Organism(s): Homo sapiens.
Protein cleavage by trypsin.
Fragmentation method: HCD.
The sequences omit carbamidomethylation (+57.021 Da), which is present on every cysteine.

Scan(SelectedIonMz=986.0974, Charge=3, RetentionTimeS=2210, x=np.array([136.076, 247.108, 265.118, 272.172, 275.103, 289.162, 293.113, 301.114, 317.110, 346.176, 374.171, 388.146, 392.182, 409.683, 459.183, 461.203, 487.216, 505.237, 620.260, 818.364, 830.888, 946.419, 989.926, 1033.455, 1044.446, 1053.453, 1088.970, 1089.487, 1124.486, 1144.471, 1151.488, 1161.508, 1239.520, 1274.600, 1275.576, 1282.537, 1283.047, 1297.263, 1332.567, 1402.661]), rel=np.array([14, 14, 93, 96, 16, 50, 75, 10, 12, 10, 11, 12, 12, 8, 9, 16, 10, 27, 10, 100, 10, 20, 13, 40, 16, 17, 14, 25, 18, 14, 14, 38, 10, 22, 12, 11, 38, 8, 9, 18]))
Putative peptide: EYVSNDAAQSDDEEKLQSQPTDTDGGR isolated at M+1, probability 0.70 / EYVSN(+0.98)DAAQSDDEEKLQSQPTDTDGGR, probability 0.20
A deamidated peptide is hard to tell from a heavier isotope of the unmodified one.
From protein: WD repeat-containing protein 44 (WDR44, Q5JSH3); Residues: 394-420; Neutral mass: 2955.270 Da (M+1 peak)
Peak annotations, assuming the first: 289.162 -> y3+, 505.237 -> y5+, 620.260 -> y6+, 818.364 -> y8+, 409.683 -> y8++, 946.419 -> y9+, 1033.455 -> y10+, 1161.508 -> y11+, 1274.600 -> y12+, 830.888 -> y15++, 1053.453 -> y19++, 1088.970 -> y20++, 1124.486 -> y21++, 1282.537 -> y24++, 293.113 -> b2+, 392.182 -> b3+, 487.216 -> y5-H2O+, 1144.471 -> y11-NH3+, 1044.446 -> y19-H2O++, 275.103 -> b2-H2O+, 374.171 -> b3-H2O+, 461.203 -> b4-H2O+, 265.118 -> a2+, 301.114 -> int NDA, 317.110 -> int SND, 388.146 -> int SNDA, 136.076 -> imm Y, 1283.047 -> y24++ M+1